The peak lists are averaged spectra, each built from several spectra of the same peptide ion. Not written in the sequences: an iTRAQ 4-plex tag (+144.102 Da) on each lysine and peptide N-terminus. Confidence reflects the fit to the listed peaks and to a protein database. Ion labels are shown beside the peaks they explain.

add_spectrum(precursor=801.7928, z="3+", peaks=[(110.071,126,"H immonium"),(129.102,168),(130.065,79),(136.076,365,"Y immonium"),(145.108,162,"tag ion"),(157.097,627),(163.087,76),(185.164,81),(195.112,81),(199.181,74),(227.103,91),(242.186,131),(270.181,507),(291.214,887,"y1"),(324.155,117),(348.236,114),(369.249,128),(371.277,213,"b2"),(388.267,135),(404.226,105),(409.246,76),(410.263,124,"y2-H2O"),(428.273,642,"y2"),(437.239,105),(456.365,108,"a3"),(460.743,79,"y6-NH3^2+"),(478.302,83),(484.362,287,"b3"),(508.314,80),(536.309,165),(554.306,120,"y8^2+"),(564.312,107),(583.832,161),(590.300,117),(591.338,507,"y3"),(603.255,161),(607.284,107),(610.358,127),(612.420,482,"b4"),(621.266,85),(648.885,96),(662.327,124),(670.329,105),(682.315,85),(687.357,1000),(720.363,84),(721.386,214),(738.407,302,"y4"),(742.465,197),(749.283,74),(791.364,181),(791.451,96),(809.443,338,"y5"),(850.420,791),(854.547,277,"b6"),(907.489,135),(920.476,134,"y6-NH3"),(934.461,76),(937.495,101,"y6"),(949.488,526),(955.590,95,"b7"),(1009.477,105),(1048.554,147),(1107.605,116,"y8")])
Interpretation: ILLQELTNNLGLQAFYHK
P(correct): 99%
Mods: only the fixed ones
Theoretical neutral mass: 2402.3566 Da
Intensity explained: 41%
Cleavages seen: 12 of 17
Residues whose order the peaks leave open: I1-L2, E5-L6, N8-L10, G11-L12

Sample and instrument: Sample organism: Plasmodium falciparum. Ion dissociation was performed by HCD.